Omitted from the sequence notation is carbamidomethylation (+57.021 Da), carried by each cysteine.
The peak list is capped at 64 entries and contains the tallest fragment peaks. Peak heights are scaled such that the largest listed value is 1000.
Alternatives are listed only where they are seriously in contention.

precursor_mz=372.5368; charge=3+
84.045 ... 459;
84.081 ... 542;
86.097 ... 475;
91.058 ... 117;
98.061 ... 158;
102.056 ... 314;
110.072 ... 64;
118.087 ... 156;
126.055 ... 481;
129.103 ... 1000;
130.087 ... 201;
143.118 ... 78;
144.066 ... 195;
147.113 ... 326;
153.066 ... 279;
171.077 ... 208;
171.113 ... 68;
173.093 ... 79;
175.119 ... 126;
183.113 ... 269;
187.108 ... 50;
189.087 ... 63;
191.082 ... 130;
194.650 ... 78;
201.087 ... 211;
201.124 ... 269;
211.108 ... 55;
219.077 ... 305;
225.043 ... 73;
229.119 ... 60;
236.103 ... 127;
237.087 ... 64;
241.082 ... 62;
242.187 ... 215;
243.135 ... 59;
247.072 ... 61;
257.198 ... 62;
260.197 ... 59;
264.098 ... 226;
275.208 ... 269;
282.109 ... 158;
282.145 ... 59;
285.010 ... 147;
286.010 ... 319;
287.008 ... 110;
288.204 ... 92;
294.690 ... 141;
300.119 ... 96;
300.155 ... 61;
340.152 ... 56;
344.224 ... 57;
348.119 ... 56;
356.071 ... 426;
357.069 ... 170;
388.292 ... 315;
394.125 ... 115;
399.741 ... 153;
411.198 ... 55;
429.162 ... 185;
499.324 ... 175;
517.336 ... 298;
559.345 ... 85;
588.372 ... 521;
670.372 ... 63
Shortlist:
- [Acetyl]-EQEVAELKK	90%
Calculated mass: 1114.5870 Da; Cleavages seen: 7 of 8; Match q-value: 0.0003; Protein: Myosin-10 (Myh10, Q61879); Protein's organism: Mus musculus; Neutral mass: 1114.589 Da
Peak assignments: {"84.045": "E-H2O immonium", "84.081": "K-NH3 immonium", "86.097": "L/I immonium", "102.056": "E immonium", "129.103": "y1-H2O", "130.087": "y1-NH3", "144.066": "a1", "147.113": "y1", "194.650": "y3^2+", "257.198": "y2-H2O", "275.208": "y2", "282.109": "b2-H2O", "282.145": "EVA-H2O internal", "294.690": "y5^2+", "300.119": "b2", "300.155": "EVA internal", "344.224": "y6^2+", "388.292": "y3", "399.741": "y7-H2O^2+", "429.162": "b3", "499.324": "y4-H2O", "517.336": "y4", "588.372": "y5"}

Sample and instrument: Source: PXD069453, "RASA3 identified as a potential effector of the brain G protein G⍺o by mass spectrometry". This sample is of Mus musculus origin. Cleaved with trypsin. Spectra from Q Exactive Plus, fragmentation method HCD.